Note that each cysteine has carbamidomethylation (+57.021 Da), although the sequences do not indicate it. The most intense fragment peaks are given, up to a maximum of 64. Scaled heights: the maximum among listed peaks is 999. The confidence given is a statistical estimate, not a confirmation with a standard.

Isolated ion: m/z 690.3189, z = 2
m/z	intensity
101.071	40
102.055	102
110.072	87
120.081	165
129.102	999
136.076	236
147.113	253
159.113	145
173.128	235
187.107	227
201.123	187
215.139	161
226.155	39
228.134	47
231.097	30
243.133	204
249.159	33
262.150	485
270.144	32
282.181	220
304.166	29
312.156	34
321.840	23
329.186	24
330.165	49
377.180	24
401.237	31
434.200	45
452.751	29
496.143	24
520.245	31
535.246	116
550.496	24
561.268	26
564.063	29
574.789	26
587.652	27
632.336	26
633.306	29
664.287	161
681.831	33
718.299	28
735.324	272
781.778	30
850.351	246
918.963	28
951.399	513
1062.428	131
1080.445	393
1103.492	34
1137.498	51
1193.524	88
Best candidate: VSIETDAETGDSR
Est. probability: 0.99
Not ruled out: none
Mods: none | Precursor error: +1.5 ppm | Share of listed intensity explained: 62% | Backbone bonds with an ion: 10 of 12 | Specificity: one end was not made by the enzyme
Fragment annotation: y(2) = 262.15, y(3) = 377.18, y(4) = 434.20, y(5) = 535.25, y(6) = 664.29, y(7) = 735.32, y(8) = 850.35, y(9) = 951.40, y(10) = 1080.45, y(11) = 1193.52, b(2) = 187.11, y(7)-NH3 = 718.30, y(10)-H2O = 1062.43, b(3)-H2O = 282.18, a(2) = 159.11, internal SI-CO = 173.13, internal SI = 201.12, internal IE-CO = 215.14, internal ET = 231.10, internal IE = 243.13, internal SIE-H2O = 312.16, internal SIE = 330.17, imm. E = 102.06

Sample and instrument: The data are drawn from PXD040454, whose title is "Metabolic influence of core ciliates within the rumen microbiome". Sample from Capra hircus. Rumen fluid bead-beaten in SDS/DTT lysis buffer, short SDS-PAGE clean-up, in-gel trypsin digestion, C18 ZipTip; nano-LC-MS/MS on Q Exactive HF, label-free quantification (FragPipe/MSFragger, IonQuant). The sample: material: rumen fluid. The proteins had been digested by trypsin. Acquisition was done on Q Exactive HF.